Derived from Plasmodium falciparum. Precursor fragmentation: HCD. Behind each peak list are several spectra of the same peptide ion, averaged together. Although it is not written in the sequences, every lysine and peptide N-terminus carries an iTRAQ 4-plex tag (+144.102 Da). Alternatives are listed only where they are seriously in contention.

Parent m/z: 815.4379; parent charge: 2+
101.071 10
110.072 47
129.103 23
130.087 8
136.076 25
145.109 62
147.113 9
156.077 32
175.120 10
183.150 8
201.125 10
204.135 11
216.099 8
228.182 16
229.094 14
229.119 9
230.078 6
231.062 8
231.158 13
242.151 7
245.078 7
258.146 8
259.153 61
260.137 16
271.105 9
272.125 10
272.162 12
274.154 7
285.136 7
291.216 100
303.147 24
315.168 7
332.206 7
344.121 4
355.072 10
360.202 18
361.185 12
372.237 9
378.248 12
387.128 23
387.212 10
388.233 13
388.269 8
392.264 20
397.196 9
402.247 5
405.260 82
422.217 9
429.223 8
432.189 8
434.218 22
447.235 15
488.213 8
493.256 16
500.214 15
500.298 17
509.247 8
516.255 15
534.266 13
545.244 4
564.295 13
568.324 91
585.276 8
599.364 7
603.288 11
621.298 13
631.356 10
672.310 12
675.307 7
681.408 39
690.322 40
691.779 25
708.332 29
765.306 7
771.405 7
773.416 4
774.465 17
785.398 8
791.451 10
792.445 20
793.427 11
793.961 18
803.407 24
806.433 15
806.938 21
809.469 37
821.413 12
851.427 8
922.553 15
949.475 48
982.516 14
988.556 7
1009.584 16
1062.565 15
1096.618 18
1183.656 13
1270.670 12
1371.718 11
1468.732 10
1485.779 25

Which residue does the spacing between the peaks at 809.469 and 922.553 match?
That is a gap of 113.084, so it matches leucine or isoleucine (L/I) (residue mass 113.084).

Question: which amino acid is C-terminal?
K, lysine.

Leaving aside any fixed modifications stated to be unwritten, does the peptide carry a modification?
No, none.

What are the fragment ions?
101.071: imm(Q)
136.076: imm(Y)
145.109: intact tag
201.125: internal SI
231.158: a1
242.151: internal IQ
259.153: b1
291.216: y1
332.206: a2
360.202: b2
388.233: y2-17
405.260: y2
429.223: b3-18
447.235: b3
516.255: b4-18
534.266: b4
568.324: y3
603.288: b5-18
621.298: b5
681.408: y4
690.322: b6-18
708.332: b6
792.445: y5-17
793.427: a7
803.407: b7-18
806.433: precursor-18(2+)
806.938: precursor-18(2+) isotope
809.469: y5
821.413: b7
922.553: y6
949.475: b8
1009.584: y7
1062.565: b9
1096.618: y8
1183.656: y9
1270.670: y10
1371.718: y11

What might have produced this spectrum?
NTSSSSIQIYNK (confidence 99%)

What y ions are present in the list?
y1, y2, y3, y4, y5, y6, y7, y8, y9, y10 and y11.

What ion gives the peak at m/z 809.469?
The signal at m/z 809.469 corresponds to y5, namely the last 5 residues (QIYNK), charge 1+.

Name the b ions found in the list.
b1, b2, b3, b4, b5, b6, b7, b8 and b9.